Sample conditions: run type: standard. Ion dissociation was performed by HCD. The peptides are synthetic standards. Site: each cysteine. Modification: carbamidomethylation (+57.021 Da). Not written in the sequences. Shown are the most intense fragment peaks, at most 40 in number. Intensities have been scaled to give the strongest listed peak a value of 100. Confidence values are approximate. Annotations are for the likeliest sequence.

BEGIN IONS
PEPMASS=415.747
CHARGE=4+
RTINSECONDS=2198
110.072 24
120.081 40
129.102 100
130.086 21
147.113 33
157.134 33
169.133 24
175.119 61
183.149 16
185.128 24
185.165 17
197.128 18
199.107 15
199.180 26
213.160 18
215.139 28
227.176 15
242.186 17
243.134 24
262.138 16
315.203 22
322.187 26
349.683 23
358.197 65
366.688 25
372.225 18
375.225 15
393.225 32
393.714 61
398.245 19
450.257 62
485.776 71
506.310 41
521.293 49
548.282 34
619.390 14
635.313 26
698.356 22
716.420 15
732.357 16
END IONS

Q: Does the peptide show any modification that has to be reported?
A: No, nothing to report.

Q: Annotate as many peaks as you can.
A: 110.072 is imm. H, 157.134 is a2, 175.119 is y1, 185.128 is b2, 199.180 is internal LL-CO, 227.176 is internal LL, 322.187 is b3, 349.683 is y6-NH3++, 358.197 is y6++, 393.225 is b4, 393.714 is y7++, 450.257 is y8++, 485.776 is y9++, 506.310 is b5, 521.293 is y10++, 619.390 is b6, 698.356 is y6-NH3

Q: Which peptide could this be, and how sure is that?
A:
1) LAHALLAALAPARTDR	0.99

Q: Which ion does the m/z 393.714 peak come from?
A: The annotation at m/z 393.714 is y7++, which stands for the last 7 residues (APARTDR), charge 2+.